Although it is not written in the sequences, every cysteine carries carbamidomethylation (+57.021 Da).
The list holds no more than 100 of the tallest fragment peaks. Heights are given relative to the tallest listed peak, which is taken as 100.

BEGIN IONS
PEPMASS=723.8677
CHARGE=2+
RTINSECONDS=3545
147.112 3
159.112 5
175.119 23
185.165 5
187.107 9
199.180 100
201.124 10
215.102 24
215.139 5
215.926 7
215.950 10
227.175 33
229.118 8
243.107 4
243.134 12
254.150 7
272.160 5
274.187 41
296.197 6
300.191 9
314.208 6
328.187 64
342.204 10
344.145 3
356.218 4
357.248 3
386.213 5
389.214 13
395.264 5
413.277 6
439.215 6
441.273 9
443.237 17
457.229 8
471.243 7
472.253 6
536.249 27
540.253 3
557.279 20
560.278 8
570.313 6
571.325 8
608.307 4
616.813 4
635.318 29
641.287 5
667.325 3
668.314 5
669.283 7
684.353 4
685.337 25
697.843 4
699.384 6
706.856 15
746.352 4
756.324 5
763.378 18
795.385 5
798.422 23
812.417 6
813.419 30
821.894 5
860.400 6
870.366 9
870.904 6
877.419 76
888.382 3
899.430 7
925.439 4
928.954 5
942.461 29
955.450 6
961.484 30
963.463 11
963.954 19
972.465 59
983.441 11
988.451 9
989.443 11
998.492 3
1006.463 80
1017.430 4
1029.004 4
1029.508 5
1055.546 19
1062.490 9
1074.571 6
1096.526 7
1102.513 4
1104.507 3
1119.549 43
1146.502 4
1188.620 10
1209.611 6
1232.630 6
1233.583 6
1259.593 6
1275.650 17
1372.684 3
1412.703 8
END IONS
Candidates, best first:
  VDILENQVM[Oxidation]DVR - leaning
  VDLLENQVM[Oxidation]DVR - doubtful
Neutral mass: 1445.721 Da
Peak assignments, assuming the first: 175.119 = y1+; 187.107 = a2+; 199.180 = int(IL-CO); 201.124 = int(DI-CO); 215.102 = b2+; 215.139 = int(LE-CO); 227.175 = int(IL); 229.118 = int(DI); 243.107 = int(NQ); 243.134 = int(LE); 274.187 = y2+; 300.191 = a3+; 328.187 = b3+; 342.204 = int(DIL); 356.218 = int(ILE); 389.214 = y3+; 413.277 = a4+; 439.215 = y7++; 441.273 = b4+; 471.243 = int(DILE); 472.253 = y4-CH4SO+; 536.249 = y4+; 560.278 = y9++; 570.313 = b5+; 608.307 = y10-NH3++; 616.813 = y10++; 635.318 = y5+; 667.325 = b6-NH3+; 684.353 = b6+; 746.352 = y6-NH3+; 763.378 = y6+; 795.385 = b7-NH3+; 812.417 = b7+; 813.419 = y7-CH4SO+; 860.400 = y7-NH3+; 877.419 = y7+; 942.461 = y8-CH4SO+; 988.451 = y8-H2O+; 989.443 = y8-NH3+; 1006.463 = y8+; 1055.546 = y9-CH4SO+; 1102.513 = y9-NH3+; 1119.549 = y9+; 1232.630 = y10+

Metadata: organism=Bos taurus. Sample details: material: testes parenchyma. Protein cleavage by trypsin. Instrument and fragmentation method: Q Exactive, HCD.